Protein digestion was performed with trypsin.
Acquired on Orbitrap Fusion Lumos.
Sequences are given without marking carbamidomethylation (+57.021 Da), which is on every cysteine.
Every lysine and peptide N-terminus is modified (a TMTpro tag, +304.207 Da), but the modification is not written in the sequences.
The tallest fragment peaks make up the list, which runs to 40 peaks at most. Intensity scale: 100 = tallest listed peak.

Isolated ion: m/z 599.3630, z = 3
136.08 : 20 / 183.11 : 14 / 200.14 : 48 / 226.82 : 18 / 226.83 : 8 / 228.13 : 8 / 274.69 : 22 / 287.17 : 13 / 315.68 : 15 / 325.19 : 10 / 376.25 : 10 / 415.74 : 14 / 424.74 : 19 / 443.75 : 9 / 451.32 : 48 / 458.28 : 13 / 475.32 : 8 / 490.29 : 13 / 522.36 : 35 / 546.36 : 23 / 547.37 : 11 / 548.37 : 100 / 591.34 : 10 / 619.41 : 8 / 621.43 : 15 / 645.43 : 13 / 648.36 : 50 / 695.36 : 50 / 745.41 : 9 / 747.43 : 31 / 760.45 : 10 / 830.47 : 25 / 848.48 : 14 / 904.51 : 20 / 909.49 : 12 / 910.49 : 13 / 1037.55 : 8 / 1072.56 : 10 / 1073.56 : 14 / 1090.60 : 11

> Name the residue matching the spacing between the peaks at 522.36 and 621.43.
Difference 99.07, in line with valine (V) (residue mass 99.07).

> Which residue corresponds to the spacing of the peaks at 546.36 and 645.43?
The observed gap, 99.07, agrees with the residue mass of valine (V), 99.07.

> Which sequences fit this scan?
AVAVDSGVTAVAK, very high, 99%

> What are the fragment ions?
{"376.25": "b1+", "451.32": "y1+", "475.32": "b2+", "522.36": "y2+", "546.36": "b3+", "621.43": "y3+", "645.43": "b4+", "760.45": "b5+", "904.51": "b7+"}

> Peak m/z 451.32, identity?
The peak at m/z 451.32 comes from y1+, that is, the last residue (K), charge 1+.